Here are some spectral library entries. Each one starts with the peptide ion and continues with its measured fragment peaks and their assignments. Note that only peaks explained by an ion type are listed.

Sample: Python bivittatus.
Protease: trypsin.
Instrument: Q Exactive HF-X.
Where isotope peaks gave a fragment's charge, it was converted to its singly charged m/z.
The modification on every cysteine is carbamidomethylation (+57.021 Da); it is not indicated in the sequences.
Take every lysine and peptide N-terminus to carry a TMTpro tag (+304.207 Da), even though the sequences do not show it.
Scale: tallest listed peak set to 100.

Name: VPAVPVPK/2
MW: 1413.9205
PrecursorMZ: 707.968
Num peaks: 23
141.102 1 internal PA-CO
169.097 7 internal PA
169.133 3 internal VP-CO
197.128 2 internal VP
268.165 7 internal PAV
305.214 18 cleaved tag
365.219 5 internal PAVP
376.288 32 a1
393.253 1 internal VPVP
404.283 85 b1
451.320 4 y1
464.286 3 internal PAVPV
544.377 2 a3
548.373 100 y2
572.373 14 b3
643.446 4 a4
647.441 3 y3
671.441 19 b4
744.494 42 y4
843.563 5 y5
867.562 5 b6
1011.652 18 y7
1414.927 11 parent
Probability: 0.99

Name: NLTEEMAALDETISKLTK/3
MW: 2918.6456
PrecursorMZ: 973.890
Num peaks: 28
305.215 8 cleaved tag
419.257 8 b1
451.320 16 y1
532.342 4 b2
549.379 2 y4 2+
552.369 10 y2
633.390 4 b3
665.453 8 y3
762.432 7 b4
891.476 12 b5
1022.513 14 b6
1093.552 14 b7
1097.755 3 y4
1164.590 13 b8
1184.789 15 y5
1277.674 3 b9
1297.870 5 y6
1392.704 5 b10
1398.921 3 y7
1521.745 3 b11
1527.965 5 y8
1642.985 2 y9
1643.991 3 y9 iso1
1756.077 3 y10
2255.203 5 b15
2368.294 4 b16
2469.343 3 b17
2919.652 100 parent
Probability: 0.99

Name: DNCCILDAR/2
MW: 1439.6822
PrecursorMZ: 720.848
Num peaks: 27
112.087 2 R-NH3 immonium
158.092 5 y1-NH3
175.119 15 y1
229.129 6 y2-NH3
246.156 100 y2
305.214 1 cleaved tag
344.157 2 y3-NH3
361.183 3 y3
420.241 9 b1
457.240 1 y4-NH3
474.267 1 y4
534.284 3 b2
587.352 2 y5
666.319 1 a3
694.314 6 b3
747.383 2 y6
826.351 3 a4
854.345 9 b4
907.412 2 y7
939.435 3 a5
967.429 7 b5
1004.429 3 y8-NH3
1021.455 25 y8
1080.512 3 b6
1178.517 1 b7-NH3
1195.541 20 b7
1440.688 61 parent
Probability: 0.99

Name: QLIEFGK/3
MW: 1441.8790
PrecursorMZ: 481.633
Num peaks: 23
120.081 100 F immonium
177.102 1 internal FG-CO
205.097 4 internal FG
215.139 1 internal IE-CO
226.164 4 y1 2+
243.134 3 internal IE
254.674 4 y2 2+
305.214 13 cleaved tag
328.209 2 y3 2+
405.278 8 a1
433.273 92 b1
451.320 22 y1
508.341 66 y2
518.362 15 a2
529.330 2 b2-NH3
546.357 88 b2
631.445 4 a3
655.410 21 y3
659.441 22 b3
760.488 4 a4
766.442 6 y4-H2O
784.453 13 y4
788.484 20 b4
Probability: 0.99

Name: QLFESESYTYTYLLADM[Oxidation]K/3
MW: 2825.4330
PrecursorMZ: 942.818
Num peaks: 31
120.081 30 F immonium
136.076 100 Y immonium
237.123 15 internal YT-CO
247.108 12 internal YT-H2O
265.118 23 internal YT
305.214 31 cleaved tag
433.273 21 b1
451.320 97 y1
534.357 26 y2-CH4SO
546.357 24 b2
598.352 38 y2
649.383 29 y3-CH4SO
693.424 21 b3
713.381 39 y3
720.421 53 y4-CH4SO
784.418 52 y4
822.468 62 b4
833.505 16 y5-CH4SO
834.509 17 y5-CH4SO iso1
897.503 34 y5
909.500 22 b5
1010.586 8 y6
1020.531 21 b6-H2O
1038.544 65 b6
1107.564 51 b7-H2O
1125.575 61 b7
1270.627 47 b8-H2O
1288.636 30 b8
1371.675 62 b9-H2O
1389.683 23 b9
1635.787 17 b11-H2O
Probability: 0.99